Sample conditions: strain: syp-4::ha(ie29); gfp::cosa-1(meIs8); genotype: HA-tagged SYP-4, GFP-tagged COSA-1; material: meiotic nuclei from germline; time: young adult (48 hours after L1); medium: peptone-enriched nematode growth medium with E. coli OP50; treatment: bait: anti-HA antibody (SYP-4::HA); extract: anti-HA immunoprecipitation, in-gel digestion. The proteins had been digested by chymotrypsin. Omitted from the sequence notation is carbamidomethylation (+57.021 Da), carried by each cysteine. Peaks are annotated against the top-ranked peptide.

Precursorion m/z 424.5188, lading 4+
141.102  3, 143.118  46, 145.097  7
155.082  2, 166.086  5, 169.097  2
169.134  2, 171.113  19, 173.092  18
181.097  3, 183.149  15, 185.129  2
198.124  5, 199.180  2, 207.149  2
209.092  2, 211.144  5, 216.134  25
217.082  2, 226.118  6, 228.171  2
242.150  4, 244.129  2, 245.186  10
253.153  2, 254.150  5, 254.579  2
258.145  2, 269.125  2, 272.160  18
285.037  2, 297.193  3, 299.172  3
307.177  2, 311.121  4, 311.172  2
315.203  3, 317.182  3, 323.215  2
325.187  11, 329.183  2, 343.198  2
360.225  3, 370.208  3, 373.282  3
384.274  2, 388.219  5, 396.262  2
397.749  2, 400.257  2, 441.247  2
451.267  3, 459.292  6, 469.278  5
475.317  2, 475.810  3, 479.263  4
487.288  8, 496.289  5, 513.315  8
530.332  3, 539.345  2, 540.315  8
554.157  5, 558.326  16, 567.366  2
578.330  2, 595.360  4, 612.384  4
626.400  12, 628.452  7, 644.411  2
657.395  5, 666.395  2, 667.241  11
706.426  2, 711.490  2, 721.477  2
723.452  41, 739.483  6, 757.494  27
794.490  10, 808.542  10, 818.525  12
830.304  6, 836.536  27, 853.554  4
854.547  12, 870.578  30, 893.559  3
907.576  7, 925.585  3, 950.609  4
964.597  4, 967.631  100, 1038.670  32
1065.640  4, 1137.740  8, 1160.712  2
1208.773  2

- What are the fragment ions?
  245.186: y2, 373.282: y3, 628.452: y5, 757.494: y6, 870.578: y7, 967.631: y8, 323.215: y8 3+, 1038.670: y9, 1137.740: y10, 1208.773: y11, 171.113: b2, 258.145: b3, 487.288: b5, 558.326: b6, 657.395: b7, 739.483: y6-H2O, 853.554: y7-NH3, 950.609: y8-NH3, 475.317: y8-H2O 2+, 475.810: y8-NH3 2+, 469.278: b5-H2O, 540.315: b6-H2O, 143.118: a2, 459.292: a5, 530.332: a6, 141.102: internal-AP-CO, 145.097: internal-TA-CO, 155.082: internal-TA-H2O, 169.097: internal-AP, 173.092: internal-TA, 183.149: internal-PI-CO, 198.124: internal-SK-H2O, 211.144: internal-PI, 216.134: internal-SK, 228.171: internal-VK, 242.150: internal-AVA, 254.150: internal-TAV-H2O, 272.160: internal-TAV, 297.193: internal-VSK-H2O, 299.172: internal-SKT-H2O, 315.203: internal-VSK, 317.182: internal-SKT, 343.198: internal-TAVA, 384.274: internal-RVK, 388.219: internal-SKTA, 400.257: internal-KTAV, 496.289: internal-PIER, 513.315: internal-ERVK, 595.360: internal-PIERV, 723.452: internal-PIERVK

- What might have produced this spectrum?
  {"AVSKTAVAPIERVKLL": "almost certain, 99%"}

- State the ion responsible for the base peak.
  The annotation at m/z 967.631 is y8, which stands for the last 8 residues (PIERVKLL), charge 1+.